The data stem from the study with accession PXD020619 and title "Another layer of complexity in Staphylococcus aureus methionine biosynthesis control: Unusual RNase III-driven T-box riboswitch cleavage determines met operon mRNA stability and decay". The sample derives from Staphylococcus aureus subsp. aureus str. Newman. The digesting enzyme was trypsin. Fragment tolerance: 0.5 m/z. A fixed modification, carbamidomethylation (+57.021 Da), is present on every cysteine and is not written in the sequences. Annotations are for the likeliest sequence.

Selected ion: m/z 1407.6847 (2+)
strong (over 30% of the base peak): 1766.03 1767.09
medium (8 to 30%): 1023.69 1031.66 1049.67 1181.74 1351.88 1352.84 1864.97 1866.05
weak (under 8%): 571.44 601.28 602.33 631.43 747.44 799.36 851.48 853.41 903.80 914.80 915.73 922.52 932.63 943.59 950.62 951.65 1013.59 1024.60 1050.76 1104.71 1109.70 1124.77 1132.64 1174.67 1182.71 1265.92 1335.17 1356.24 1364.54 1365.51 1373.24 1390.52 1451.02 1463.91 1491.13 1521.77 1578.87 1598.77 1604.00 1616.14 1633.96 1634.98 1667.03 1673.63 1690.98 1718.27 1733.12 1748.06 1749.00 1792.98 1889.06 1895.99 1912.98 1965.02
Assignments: y8 at 1023.69; y9 at 1124.77; y10 at 1181.74; y12 at 1351.88; y13 at 1451.02; y16 at 1766.03; y17 at 1864.97; b8 at 851.48; b9 at 950.62; b10 at 1049.67; b14 at 1463.91; b16 at 1633.96; b17 at 1690.98; b19 at 1889.06; y16-H2O at 1748.06; b6-H2O at 571.44; b9-H2O at 932.63; b10-H2O at 1031.66; a9 at 922.52; b9 13C at 951.65; y8 13C at 1024.60; b10 13C at 1050.76; y10 13C at 1182.71; y12 13C at 1352.84; b16 13C at 1634.98
Match: VDSTEGVYVVPAFVGLGTPYWDSEAR
How sure: probable, 90%
Mods: none; Elemental formula: C129H188N30O41; Theoretical neutral mass: 2813.3548 Da; Matched intensity: 45%; Bond coverage: 9 of 25; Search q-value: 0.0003; Protein match: Glycerol kinase (glpK, A6QGJ8); Species: Staphylococcus aureus; Measured neutral mass: 2813.355 Da; Stretches of unproven order: V1-Y8, P11-F13, G15-L16, Y20-R26